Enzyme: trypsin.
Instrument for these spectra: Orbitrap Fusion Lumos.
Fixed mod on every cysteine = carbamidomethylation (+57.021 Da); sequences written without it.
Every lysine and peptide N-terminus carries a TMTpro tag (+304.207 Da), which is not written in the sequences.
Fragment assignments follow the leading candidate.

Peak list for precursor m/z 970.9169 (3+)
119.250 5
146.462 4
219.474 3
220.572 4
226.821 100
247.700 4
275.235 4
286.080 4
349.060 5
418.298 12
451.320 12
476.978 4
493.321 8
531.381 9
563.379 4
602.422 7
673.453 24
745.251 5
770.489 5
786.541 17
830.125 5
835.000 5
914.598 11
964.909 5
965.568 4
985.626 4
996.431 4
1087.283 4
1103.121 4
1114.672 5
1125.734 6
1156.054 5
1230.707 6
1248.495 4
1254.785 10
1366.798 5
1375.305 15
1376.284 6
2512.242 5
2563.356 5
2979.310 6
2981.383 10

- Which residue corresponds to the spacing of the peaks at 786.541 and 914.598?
  Measured gap 128.057 versus residue mass 128.059: a match to glutamine (Q).

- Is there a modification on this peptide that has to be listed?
  Nope.

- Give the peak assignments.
    418.298 b1
  451.320 y1
  531.381 b2
  563.379 y4^2
  602.422 b3
  673.453 b4
  770.489 y8^2
  786.541 b5
  835.000 y9^2
  914.598 b6
  964.909 precursor-18^3
  985.626 b7
  1114.672 b8
  1125.734 y4
  1230.707 b17^2
  1254.785 y5

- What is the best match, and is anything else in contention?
  LLAAIQAEQEATIEELKK [0.99]

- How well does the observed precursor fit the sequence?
  Since the calculated m/z is 970.9159, the error works out to +1.0 ppm.

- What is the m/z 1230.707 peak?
  m/z 1230.707 is assigned as b17^2, that is, the first 17 residues (LLAAIQAEQEATIEELK), charge 2+.

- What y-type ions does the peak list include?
  y1, y4, y5, y8 and y9.

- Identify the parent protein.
  Serine protease, subtilase family (Bd1444, Q6MN19), residues 85 to 102.